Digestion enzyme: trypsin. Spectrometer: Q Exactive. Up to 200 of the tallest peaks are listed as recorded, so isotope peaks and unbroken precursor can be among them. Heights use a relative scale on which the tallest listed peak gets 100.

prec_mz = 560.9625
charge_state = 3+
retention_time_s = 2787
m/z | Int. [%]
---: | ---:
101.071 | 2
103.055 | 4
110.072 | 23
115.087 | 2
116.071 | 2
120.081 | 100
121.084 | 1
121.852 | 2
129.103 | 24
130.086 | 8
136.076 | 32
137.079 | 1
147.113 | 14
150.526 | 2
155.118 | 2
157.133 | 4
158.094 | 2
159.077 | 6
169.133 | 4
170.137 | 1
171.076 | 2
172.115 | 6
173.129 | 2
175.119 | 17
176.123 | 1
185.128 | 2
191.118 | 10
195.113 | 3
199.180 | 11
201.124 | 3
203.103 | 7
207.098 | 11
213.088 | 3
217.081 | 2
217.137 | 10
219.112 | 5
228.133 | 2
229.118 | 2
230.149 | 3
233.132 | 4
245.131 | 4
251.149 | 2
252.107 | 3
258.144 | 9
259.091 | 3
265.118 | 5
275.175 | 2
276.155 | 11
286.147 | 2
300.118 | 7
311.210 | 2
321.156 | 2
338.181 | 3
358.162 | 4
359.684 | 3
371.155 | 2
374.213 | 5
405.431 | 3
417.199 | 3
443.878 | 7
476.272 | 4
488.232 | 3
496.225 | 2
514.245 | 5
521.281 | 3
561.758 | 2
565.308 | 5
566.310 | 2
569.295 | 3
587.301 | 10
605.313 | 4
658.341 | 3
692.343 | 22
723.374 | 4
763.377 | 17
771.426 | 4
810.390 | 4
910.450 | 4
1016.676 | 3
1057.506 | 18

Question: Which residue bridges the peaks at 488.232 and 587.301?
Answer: A difference of 99.069 is observed; it matches valine (V), residue mass 99.068.

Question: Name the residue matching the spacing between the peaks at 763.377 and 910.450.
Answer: The spacing of 147.073 matches phenylalanine (F), whose residue mass is 147.068.

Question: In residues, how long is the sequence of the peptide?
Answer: It has 15 residues.

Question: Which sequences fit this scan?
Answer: TKEEVIAFASETVEK
Estimated confidence: 0.99

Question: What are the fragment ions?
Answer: immonium F at 120.081; y1-H2O at 129.103; y6 at 692.343; y7 at 763.377; y1 at 147.113; y2 at 276.155; AF-CO internal at 191.118; b5 at 587.301; y2-H2O at 258.144; y1-NH3 at 130.086; AS internal at 159.077; AF internal at 219.112; EEV internal at 358.162; b7 at 771.426; IA-CO internal at 157.133; y4 at 476.272; y5 at 605.313; y8 at 910.450; b4 at 488.232; TV internal at 201.124; SETV internal at 417.199; b2 at 230.149; b5-H2O at 569.295; EE internal at 259.091; SE internal at 217.081; EV internal at 229.118; IA internal at 185.128; TV-CO internal at 173.129; immonium F iso1 at 121.084